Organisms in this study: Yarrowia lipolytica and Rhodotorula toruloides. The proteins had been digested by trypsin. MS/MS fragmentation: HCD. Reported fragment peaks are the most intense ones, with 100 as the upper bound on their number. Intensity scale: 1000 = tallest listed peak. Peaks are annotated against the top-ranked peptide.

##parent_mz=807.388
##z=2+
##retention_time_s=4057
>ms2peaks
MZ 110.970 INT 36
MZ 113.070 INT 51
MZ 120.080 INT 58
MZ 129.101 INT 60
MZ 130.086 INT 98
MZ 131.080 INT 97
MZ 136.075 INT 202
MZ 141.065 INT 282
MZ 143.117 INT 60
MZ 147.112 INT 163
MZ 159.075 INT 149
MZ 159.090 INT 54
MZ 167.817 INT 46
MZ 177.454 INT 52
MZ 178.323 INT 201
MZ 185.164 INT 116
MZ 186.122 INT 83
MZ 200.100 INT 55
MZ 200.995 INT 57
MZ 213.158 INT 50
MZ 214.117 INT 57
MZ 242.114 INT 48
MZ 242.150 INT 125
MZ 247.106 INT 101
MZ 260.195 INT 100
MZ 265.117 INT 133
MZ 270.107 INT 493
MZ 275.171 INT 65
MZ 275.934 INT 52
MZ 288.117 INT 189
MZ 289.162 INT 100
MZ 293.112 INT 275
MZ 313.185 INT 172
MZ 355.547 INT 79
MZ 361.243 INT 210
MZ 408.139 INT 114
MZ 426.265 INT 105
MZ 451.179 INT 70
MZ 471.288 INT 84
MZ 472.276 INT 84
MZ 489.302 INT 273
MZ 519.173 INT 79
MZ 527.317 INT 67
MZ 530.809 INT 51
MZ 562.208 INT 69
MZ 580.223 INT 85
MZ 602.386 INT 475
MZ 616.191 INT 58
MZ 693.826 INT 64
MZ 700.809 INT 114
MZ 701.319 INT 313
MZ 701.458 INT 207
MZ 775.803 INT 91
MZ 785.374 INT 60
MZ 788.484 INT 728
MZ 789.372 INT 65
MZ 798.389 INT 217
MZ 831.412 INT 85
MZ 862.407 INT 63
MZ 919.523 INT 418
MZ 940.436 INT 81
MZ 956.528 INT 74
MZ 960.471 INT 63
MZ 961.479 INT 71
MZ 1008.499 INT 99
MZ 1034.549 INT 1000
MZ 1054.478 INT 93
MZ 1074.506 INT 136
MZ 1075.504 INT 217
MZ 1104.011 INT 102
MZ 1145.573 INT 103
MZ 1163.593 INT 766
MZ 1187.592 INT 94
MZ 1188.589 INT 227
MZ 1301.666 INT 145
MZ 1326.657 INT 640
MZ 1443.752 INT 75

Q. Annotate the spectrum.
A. y(1) +K 147.112, y(2) +L 260.195, y(3) +T 361.243, y(4) +Q 489.302, y(5) +L 602.386, y(6) +V 701.458, y(7) +S 788.484, y(8) +M 919.523, y(9) +N[Deamidated] 1034.549, y(10) +E 1163.593, y(11) +Y 1326.657, b(2) +GT 159.075, b(3) +E 288.117, b(4) +Y 451.179, b(5) +E 580.223, y(1)-H2O 129.101, y(1)-NH3 130.086, y(4)-H2O 471.288, y(4)-NH3 472.276, y(10)-H2O 1145.573, b(2)-H2O 141.065, b(3)-H2O 270.107, b(5)-H2O 562.208, a(2) 131.080, precursor-H2O++ 798.389, internal-VL-CO 185.164, internal-VL 213.158, internal-LQ 242.150, internal-EY-CO 265.117, internal-EY 293.112, internal-YEN[Deamidated] 408.139, imm Y 136.075

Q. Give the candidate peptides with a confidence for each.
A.
1. GTEYEN[Deamidated]MSVLQTLK (99%)

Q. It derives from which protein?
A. RHTO0S05e08020g1_1 (RHTO0S_05e08020g, A0A061AT91, Rhodotorula toruloides), residues 77 to 90; number of other genes with the same peptide: 1.

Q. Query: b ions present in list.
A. b2, b3, b4 and b5.

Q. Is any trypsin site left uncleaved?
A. No missed sites.

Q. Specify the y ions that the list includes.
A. y1, y2, y3, y4, y5, y6, y7, y8, y9, y10 and y11.